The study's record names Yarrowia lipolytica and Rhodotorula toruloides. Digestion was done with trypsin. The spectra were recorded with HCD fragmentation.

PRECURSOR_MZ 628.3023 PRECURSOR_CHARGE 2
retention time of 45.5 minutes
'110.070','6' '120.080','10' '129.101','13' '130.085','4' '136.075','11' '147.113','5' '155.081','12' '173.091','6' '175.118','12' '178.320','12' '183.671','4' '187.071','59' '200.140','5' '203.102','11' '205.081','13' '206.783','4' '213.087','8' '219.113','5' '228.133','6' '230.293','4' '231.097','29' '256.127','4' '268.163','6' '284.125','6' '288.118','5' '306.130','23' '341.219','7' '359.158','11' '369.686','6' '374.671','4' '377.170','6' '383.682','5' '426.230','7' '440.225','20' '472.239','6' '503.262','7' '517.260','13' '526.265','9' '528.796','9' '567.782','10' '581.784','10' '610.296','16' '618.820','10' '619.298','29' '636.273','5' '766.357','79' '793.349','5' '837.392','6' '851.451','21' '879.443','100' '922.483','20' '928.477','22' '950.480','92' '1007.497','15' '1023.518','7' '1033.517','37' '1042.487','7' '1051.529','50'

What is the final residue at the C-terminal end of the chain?
Residue: glycine (G).

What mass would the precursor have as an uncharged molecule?
1254.590 Da = 2 × (m/z − 1.00728).

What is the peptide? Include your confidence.
MRTETFIATEG
ID confidence: 99%
Lower-ranked matches: none found

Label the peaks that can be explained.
{"120.080": "immonium F", "155.081": "internal AT-H2O", "173.091": "internal AT", "187.071": "y2-H2O", "203.102": "internal TE-CO", "205.081": "y2", "213.087": "internal TE-H2O", "231.097": "internal TE", "288.118": "y3-H2O", "306.130": "y3", "359.158": "y4-H2O", "377.170": "y4", "383.682": "b6 2+", "440.225": "b7 2+", "472.239": "y5-H2O", "517.260": "b9-H2O 2+", "526.265": "b9 2+", "581.784": "b10-H2O 2+", "619.298": "b5", "766.357": "b6", "851.451": "a7", "879.443": "b7", "922.483": "a8", "950.480": "b8", "1033.517": "b9-H2O", "1051.529": "b9"}

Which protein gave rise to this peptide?
60S ribosomal protein L2 (FGENESH: predicted gene_1.22, A0A061BIG9, Rhodotorula toruloides), residues 70 to 80.

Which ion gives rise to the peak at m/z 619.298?
m/z 619.298 represents b5, namely the first 5 residues (MRTET), charge 1+.

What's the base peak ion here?
Ion: b7. m/z: 879.443. Corresponds to the first 7 residues (MRTETFI), charge 1+.